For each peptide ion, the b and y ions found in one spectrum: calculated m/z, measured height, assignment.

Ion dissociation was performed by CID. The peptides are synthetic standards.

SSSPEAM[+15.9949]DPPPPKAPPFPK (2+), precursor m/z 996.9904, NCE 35
359.1561 1 b4
391.2340 1 y3
488.1987 1 b5
488.2867 1 y4
538.3186 1 y10^2+
559.2358 2 b6
585.3395 7 y5
586.8450 3 y11^2+
644.3585 1 y12^2+
656.3766 2 y6
669.3057 1 b13^2+
706.2712 1 b7
717.8762 1 y13^2+
753.3506 1 b15^2+
753.3947 1 y14^2+
784.4716 1 y7
801.8771 1 b16^2+
817.9160 1 y15^2+
821.2982 36 b8
866.4424 5 y16^2+
875.4113 1 b17^2+
881.5244 2 y8
909.9584 3 y17^2+
918.3510 1 b9
923.9376 1 b18^2+
953.4744 1 y18^2+
978.5771 7 y9
1015.4037 1 b10
1075.6299 3 y10
1112.4564 1 b11
1172.6826 100 y11
1209.5093 1 b12
1287.7096 2 y12
1337.6042 1 b13
1408.6414 4 b14
1434.7450 1 y13
1505.6941 1 b15
1505.7821 1 y14
1634.8247 1 y15
1731.8774 1 y16
1749.8153 2 b17
1818.9094 1 y17
1846.8680 1 b18

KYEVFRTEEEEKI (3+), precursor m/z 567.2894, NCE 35
195.1234 1 y3^2+
211.1077 1 b3^2+
260.1969 2 y2
292.1656 1 b2
324.1660 1 y5^2+
334.1761 1 b5^2+
389.2395 5 y3
412.2267 1 b6^2+
421.2082 1 b3
439.2111 1 y7^2+
462.7505 1 b7^2+
517.2617 1 y8^2+
518.2820 4 y4
520.2766 1 b4
527.2719 3 b8^2+
590.7958 3 y9^2+
591.7931 4 b9^2+
640.3301 5 y10^2+
656.3144 25 b10^2+
667.3450 1 b5
704.8514 30 y11^2+
720.8357 41 b11^2+
776.3672 9 y6
784.8832 31 b12^2+
786.3831 100 y12^2+
823.4461 1 b6
877.4149 1 y7
924.4938 1 b7
1033.5160 1 y8
1053.5364 1 b8
1180.5845 1 y9
1182.5790 1 b9
1279.6528 1 y10
1311.6216 1 b10
1440.6642 1 b11

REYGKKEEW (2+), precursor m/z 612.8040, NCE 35
205.0972 6 y1
286.1510 4 b2
334.1397 1 y2
360.1898 1 y5^2+
381.7165 7 b6^2+
446.2378 16 b7^2+
449.2143 4 b3
463.1823 1 y3
470.2322 2 y7^2+
506.2358 3 b4
510.7591 100 b8^2+
534.7535 4 y8^2+
591.2773 16 y4
634.3307 30 b5
719.3723 1 y5
762.4257 32 b6
776.3937 2 y6
891.4683 20 b7
939.4570 4 y7
1020.5109 3 b8
1068.4996 1 y8

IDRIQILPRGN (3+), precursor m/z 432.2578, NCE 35
133.0608 3 y1
190.0822 1 y2
193.1133 1 b3^2+
222.1217 7 y4^2+
229.1183 5 b2
278.6637 7 y5^2+
313.6847 13 b5^2+
335.2057 1 y6^2+
346.1833 1 y3
370.2267 46 b6^2+
385.2194 3 b3
399.2350 3 y7^2+
443.2361 100 y4
455.7771 1 y8^2+
475.2951 1 b8^2+
498.3035 4 b4
533.8276 12 y9^2+
553.3456 2 b9^2+
556.3202 13 y5
581.8564 7 b10^2+
626.3621 17 b5
669.4042 7 y6
739.4461 40 b6
797.4628 1 y7
852.5302 2 b7